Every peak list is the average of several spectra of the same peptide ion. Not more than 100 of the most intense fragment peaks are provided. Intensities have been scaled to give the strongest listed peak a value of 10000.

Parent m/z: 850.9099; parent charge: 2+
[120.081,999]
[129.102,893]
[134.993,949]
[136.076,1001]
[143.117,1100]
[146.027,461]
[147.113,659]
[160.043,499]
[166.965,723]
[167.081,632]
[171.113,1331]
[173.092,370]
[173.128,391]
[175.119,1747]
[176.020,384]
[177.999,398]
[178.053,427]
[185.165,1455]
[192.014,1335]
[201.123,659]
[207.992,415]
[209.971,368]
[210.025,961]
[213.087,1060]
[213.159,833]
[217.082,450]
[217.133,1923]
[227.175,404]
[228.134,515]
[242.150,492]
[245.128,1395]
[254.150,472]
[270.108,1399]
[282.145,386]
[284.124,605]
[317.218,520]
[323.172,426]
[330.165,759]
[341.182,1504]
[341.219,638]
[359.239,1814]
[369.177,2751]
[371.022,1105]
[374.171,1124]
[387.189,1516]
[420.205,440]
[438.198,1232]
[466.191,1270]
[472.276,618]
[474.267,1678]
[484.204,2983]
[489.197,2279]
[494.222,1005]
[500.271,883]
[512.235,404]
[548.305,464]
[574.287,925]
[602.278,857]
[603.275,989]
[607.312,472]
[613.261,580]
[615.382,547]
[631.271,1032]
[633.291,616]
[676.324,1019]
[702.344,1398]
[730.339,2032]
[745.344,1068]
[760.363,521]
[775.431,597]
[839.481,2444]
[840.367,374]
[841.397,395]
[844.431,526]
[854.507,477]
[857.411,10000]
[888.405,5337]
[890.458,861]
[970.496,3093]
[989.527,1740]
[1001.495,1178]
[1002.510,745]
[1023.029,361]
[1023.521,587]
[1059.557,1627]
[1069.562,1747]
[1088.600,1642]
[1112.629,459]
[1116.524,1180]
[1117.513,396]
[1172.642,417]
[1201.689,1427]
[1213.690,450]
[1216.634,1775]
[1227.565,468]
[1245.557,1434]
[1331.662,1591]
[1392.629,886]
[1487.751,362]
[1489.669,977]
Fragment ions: y_1+ at 175.119; y_3+ at 359.239; y_4+ at 474.267; b_2+ at 213.087; b_3+ at 270.108; b_4+ at 369.177; b_5+ at 484.204; b_6+ at 631.271; b_7+ at 730.339; b_5-H2O+ at 466.191; b_6-H2O+ at 613.261; a_4+ at 341.182; a_6+ at 603.275; a_7+ at 702.344; immonium F at 120.081
Peptide: PDGVDFVIPGN[Deamidated]DDAIR
Chance of being right: 0.99
Lower-ranked matches: nothing close
Molecular formula: C74H113N19O27
Theoretical neutral mass: 1699.8053 Da
Explained intensity: 21%
Backbone bonds with an ion: 9 of 15
Organism: Escherichia coli
Stretches of unproven order: P1-D2, I8-D12, A14-I15

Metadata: The sample was obtained from Escherichia coli. Precursor fragmentation: HCD.